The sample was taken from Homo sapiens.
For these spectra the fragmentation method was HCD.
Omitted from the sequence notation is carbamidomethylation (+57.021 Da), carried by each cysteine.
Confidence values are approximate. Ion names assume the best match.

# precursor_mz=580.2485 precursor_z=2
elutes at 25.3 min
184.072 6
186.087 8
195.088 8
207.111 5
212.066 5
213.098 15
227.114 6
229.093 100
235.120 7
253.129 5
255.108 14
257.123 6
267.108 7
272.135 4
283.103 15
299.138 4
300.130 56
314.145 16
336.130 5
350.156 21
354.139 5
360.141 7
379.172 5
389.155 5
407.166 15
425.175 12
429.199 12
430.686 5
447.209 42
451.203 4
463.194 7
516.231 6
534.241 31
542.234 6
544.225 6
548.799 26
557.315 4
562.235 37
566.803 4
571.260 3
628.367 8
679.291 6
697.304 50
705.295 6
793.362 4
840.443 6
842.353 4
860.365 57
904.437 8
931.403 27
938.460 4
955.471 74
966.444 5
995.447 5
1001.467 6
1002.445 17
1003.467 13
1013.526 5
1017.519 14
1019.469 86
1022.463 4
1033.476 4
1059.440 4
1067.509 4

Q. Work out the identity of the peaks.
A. 213.10: y_2 +GH; 350.16: y_3 +H; 447.21: y_4 +P; 534.24: y_5 +S; 697.30: y_6 +Y; 860.37: y_7 +Y; 430.69: y_7 2+; 931.40: y_8 +A; 1002.45: y_9 +A; 229.09: b_2 +[+43.0058]-NA; 300.13: b_3 +A; 463.19: b_4 +Y; 195.09: y_2-H2O; 429.20: y_4-H2O; 516.23: y_5-H2O; 679.29: y_6-H2O; 842.35: y_7-H2O; 212.07: b_2-NH3; 283.10: b_3-NH3; 272.14: a_3; 235.12: internal-PH; 379.17: internal-SPHG

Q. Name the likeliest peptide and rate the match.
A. [+43.0058]-NAAYYSPHGH
Probability correct: 99%
Competing matches: none